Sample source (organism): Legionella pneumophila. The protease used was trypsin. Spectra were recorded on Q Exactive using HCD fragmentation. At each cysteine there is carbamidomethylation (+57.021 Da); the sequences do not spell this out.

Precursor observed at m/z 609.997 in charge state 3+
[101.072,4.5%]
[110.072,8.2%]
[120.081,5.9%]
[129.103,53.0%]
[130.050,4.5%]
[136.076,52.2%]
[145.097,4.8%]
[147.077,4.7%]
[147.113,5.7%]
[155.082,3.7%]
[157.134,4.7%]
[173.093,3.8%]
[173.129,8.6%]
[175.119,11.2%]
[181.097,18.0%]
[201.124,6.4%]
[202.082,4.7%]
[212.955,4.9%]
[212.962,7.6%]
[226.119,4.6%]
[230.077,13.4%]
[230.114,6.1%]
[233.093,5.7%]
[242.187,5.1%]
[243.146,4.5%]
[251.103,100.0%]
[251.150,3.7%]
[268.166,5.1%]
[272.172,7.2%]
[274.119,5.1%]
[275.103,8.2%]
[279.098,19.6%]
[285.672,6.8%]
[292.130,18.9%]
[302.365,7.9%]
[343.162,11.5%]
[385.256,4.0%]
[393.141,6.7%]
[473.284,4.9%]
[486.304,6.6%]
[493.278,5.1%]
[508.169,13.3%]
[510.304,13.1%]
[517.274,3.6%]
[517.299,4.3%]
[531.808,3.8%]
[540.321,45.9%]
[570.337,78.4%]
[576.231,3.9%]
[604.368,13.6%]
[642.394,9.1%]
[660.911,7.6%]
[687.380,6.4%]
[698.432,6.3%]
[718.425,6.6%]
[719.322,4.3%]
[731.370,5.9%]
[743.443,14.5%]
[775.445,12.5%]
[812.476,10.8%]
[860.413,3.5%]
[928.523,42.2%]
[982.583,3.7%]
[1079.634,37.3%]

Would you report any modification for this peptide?
No modification to report.

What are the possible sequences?
DYNDLKPGINKPNIAR
Confidence: 0.99

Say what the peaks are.
175.119 y1, 473.284 y4, 570.337 y5, 285.672 y5(2+), 698.432 y6, 812.476 y7, 982.583 y9, 1079.634 y10, 540.321 y10(2+), 604.368 y11(2+), 660.911 y12(2+), 718.425 y13(2+), 775.445 y14(2+), 517.299 y14(3+), 279.098 b2, 393.141 b3, 508.169 b4, 531.808 y10-17(2+), 251.103 a2, 155.082 int(PG), 202.082 int(ND-28), 230.077 int(ND), 242.187 int(LK), 243.146 int(NK), 268.166 int(PGI), 343.162 int(NDL), 510.304 int(PGINK), 136.076 immonium Y